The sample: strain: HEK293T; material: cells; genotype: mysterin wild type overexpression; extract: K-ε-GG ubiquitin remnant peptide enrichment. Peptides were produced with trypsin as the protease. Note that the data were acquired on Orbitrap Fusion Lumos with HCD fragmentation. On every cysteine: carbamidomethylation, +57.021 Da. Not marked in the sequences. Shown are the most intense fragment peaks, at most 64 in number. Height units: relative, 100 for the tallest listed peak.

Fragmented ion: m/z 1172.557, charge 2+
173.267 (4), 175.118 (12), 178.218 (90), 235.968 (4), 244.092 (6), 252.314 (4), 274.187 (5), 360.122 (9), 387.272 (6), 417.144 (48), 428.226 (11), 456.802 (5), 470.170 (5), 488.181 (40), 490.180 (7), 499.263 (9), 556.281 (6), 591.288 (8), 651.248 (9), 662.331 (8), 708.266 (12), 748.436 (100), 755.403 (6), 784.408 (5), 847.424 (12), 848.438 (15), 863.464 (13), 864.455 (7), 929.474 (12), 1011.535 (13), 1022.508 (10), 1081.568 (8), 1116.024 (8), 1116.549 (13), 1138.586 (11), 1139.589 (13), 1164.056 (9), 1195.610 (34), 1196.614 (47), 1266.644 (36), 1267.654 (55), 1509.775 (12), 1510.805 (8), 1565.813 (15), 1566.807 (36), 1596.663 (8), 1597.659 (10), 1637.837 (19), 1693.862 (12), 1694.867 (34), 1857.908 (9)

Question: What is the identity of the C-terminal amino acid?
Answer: R, that is, arginine.

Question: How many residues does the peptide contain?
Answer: It has 22 residues.

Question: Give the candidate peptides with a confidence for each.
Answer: (ac)-MEGGAYGAGK(gg)AGGAFDPYTLVR
Estimated confidence: almost certain

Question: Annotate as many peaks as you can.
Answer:
175.12  y1
274.19  y2
387.27  y3
748.44  y6
863.46  y7
1081.57  y9
1138.59  y10
1195.61  y11
1266.64  y12
1565.81  y14
1693.86  y16
847.42  y16^2+
360.12  b3
417.14  b4
488.18  b5
651.25  b6
708.27  b7
1596.66  b16
470.17  b5-H2O
1164.06  precursor-NH3^2+
244.09  internal-EGG
428.23  internal-GAGK(gg)
1139.59  y10 13C
1196.61  y11 13C
1267.65  y12 13C
1597.66  b16 13C

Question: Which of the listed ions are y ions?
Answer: y1, y2, y3, y6, y7, y9, y10, y11, y12, y14 and y16.

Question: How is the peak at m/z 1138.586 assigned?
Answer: The signal at m/z 1138.586 corresponds to y10, namely the last 10 residues (GAFDPYTLVR), charge 1+.

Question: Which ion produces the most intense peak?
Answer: Ion: y6. m/z: 748.436. Corresponds to the last 6 residues (PYTLVR), charge 1+.